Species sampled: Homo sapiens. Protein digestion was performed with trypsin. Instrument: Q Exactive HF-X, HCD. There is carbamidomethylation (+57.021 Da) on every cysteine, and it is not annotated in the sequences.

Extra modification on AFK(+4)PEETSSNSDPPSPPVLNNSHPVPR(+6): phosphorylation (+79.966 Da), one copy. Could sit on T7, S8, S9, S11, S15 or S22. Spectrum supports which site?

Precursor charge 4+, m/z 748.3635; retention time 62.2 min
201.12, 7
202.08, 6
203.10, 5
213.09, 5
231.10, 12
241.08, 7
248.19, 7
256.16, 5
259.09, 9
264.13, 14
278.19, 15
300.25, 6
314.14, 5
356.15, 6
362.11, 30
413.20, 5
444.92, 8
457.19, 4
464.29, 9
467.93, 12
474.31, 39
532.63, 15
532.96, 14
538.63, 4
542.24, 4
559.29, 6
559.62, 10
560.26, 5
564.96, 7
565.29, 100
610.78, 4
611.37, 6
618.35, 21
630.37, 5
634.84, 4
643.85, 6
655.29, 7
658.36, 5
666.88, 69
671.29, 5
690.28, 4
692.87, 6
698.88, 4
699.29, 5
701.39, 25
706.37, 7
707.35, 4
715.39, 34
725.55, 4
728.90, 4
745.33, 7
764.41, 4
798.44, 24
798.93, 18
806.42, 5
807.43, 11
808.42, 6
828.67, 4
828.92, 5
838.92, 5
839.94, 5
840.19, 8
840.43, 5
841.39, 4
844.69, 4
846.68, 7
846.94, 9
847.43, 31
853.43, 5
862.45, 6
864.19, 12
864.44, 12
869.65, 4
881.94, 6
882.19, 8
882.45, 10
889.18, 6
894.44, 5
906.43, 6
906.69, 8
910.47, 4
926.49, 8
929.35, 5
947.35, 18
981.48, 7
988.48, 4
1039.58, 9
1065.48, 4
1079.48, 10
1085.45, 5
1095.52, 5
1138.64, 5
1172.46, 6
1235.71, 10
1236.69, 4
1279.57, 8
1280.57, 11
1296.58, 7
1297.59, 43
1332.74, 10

The observation of y15+++ at 565.29, y15++ at 847.43 and b12 at 1297.59 is consistent with S15 and inconsistent with S11. Agreement with y15+++ at 565.29, y15++ at 847.43 and b12 at 1297.59 is found for S15 but not for S9. What is seen for y15+++ at 565.29, y15++ at 847.43 and b12 at 1297.59 fits S15 and does not fit S8. Site assignment: S15 (AFK(+4)PEETSSNSDPPS(ph)PPVLNNSHPVPR(+6)).

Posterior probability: 0.99
What each peak is: 565.29 [y15+++] | 666.88 [y12++] | 1297.59 [b12] | 474.31 [y4] | 847.43 [y15++] | 362.11 [int PPS(ph)] | 701.39 [y13-H3PO4++] | 798.44 [y15-H3PO4++] | 618.35 [y11++] | 278.19 [y2] | 231.10 [int ET] | 1280.57 [b12-NH3] | 807.43 [b7] | 1332.74 [y12] | 1235.71 [y11] | 259.09 [int EE] | 1039.58 [y9] | 926.49 [y8] | 1279.57 [b12-H2O] | 444.92 [y12+++] | 241.08 [int EE-H2O] | 706.37 [b6] | 655.29 [int PPS(ph)PPV] | 981.48 [b9] | 202.08 [int SN] | 611.37 [y5] | 356.15 [int PEE] | 203.10 [int ET-CO] | 658.36 [y12-NH3++] | 894.44 [b8] | 1095.52 [b10] | 838.92 [y15-NH3++] | 213.09 [int DP] | 1138.64 [y10] | 457.19 [int PEET]